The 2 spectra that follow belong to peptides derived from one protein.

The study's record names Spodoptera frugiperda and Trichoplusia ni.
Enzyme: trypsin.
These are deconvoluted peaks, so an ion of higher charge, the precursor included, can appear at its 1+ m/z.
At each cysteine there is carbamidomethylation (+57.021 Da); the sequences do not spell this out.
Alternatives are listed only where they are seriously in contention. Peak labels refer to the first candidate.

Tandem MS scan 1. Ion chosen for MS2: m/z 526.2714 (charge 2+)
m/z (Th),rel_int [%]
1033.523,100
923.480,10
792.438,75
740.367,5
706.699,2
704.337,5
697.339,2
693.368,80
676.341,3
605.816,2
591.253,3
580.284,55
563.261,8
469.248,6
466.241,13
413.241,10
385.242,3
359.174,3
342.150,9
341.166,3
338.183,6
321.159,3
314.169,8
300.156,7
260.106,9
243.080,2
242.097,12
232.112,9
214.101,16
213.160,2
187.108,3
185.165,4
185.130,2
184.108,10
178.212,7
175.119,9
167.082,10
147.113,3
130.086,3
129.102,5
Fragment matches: 175.119 -> y1+, 338.183 -> y2+, 466.241 -> y3+, 580.284 -> y4+, 693.368 -> y5+, 792.438 -> y6+, 923.480 -> y7+, 260.106 -> b2+, 359.174 -> b3+, 321.159 -> y2-NH3+, 563.261 -> y4-NH3+, 676.341 -> y5-NH3+, 242.097 -> b2-H2O+, 243.080 -> b2-NH3+, 341.166 -> b3-H2O+, 342.150 -> b3-NH3+, 697.339 -> b6-NH3+, 232.112 -> a2+, 185.165 -> internal-VL-CO, 213.160 -> internal-VL
Proposed peptide: QMVLNQYR
Reliability: 0.99

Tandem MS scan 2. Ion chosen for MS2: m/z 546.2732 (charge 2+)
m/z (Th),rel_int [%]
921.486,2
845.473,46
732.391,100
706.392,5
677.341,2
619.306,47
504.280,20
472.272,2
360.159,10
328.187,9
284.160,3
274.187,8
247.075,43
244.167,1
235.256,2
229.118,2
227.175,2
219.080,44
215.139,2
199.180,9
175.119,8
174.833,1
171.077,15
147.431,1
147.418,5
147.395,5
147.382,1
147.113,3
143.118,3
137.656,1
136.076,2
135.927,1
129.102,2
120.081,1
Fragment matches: 175.119 -> y1+, 274.187 -> y2+, 504.280 -> y4+, 619.306 -> y5+, 732.391 -> y6+, 845.473 -> y7+, 247.075 -> b2+, 360.159 -> b3+, 219.080 -> a2+, 199.180 -> internal-IL-CO, 227.175 -> internal-IL, 229.118 -> internal-LD
Proposed peptide: DMILDTEVR
Reliability: 0.99

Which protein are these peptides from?
polyribonucleotide nucleotidyltransferase (LOC113504870, A0A7E5WSM3, Trichoplusia ni).

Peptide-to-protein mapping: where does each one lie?
QMVLNQYR (303-310), DMILDTEVR (333-341).

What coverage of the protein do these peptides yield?
covered=17; length=752 residues; coverage=2%